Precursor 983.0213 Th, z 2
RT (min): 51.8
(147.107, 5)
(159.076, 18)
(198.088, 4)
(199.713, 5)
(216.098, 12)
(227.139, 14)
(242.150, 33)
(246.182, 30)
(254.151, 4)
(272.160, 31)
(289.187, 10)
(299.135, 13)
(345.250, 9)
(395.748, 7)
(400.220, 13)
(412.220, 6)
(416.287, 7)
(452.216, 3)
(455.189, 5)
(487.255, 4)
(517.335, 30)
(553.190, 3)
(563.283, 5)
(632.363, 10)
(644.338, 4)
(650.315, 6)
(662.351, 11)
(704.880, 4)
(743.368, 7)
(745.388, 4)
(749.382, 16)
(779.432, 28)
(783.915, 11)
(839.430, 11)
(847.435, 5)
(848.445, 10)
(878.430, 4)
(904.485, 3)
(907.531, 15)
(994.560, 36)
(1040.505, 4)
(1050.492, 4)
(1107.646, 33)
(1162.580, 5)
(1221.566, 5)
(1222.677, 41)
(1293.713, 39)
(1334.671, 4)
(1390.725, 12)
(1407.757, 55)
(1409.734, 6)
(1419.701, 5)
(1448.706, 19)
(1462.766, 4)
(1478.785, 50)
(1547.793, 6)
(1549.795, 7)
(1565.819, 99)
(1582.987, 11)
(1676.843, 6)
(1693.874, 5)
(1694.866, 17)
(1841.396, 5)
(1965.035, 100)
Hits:
1) SALQSANADLSKFDTAVVK: 99%
Mods: none | Molecular formula: C85H141N23O30 | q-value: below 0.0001 | Precursor neutral mass: 1964.028 Da
Ions assigned:
(147.107, 5) = ?
(159.076, 18) = b2
(198.088, 4) = int(QS-18)
(199.713, 5) = ?
(216.098, 12) = int(QS)
(227.139, 14) = ?
(242.150, 33) = int(LQ)
(246.182, 30) = y2
(254.151, 4) = b3-18
(272.160, 31) = b3
(289.187, 10) = ?
(299.135, 13) = ?
(345.250, 9) = y3
(395.748, 7) = ?
(400.220, 13) = b4
(412.220, 6) = ?
(416.287, 7) = y4
(452.216, 3) = ?
(455.189, 5) = ?
(487.255, 4) = b5
(517.335, 30) = y5
(553.190, 3) = ?
(563.283, 5) = ?
(632.363, 10) = y6
(644.338, 4) = ?
(650.315, 6) = ?
(662.351, 11) = ?
(704.880, 4) = ?
(743.368, 7) = b8
(745.388, 4) = ?
(749.382, 16) = ?
(779.432, 28) = y7
(783.915, 11) = ?
(839.430, 11) = ?
(847.435, 5) = y16^2
(848.445, 10) = ?
(878.430, 4) = ?
(904.485, 3) = ?
(907.531, 15) = y8
(994.560, 36) = y9
(1040.505, 4) = b11-18
(1050.492, 4) = ?
(1107.646, 33) = y10
(1162.580, 5) = ?
(1221.566, 5) = ?
(1222.677, 41) = y11
(1293.713, 39) = y12
(1334.671, 4) = ?
(1390.725, 12) = y13-17
(1407.757, 55) = y13
(1409.734, 6) = ?
(1419.701, 5) = ?
(1448.706, 19) = b14
(1462.766, 4) = ?
(1478.785, 50) = y14
(1547.793, 6) = y15-18
(1549.795, 7) = ?
(1565.819, 99) = y15
(1582.987, 11) = ?
(1676.843, 6) = y16-17
(1693.874, 5) = y16
(1694.866, 17) = ?
(1841.396, 5) = ?
(1965.035, 100) = precursor

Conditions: Sample conditions: organism: Treponema phagedenis; material: cell pellet. The proteins were cleaved with trypsin. Instrument | Q Exactive.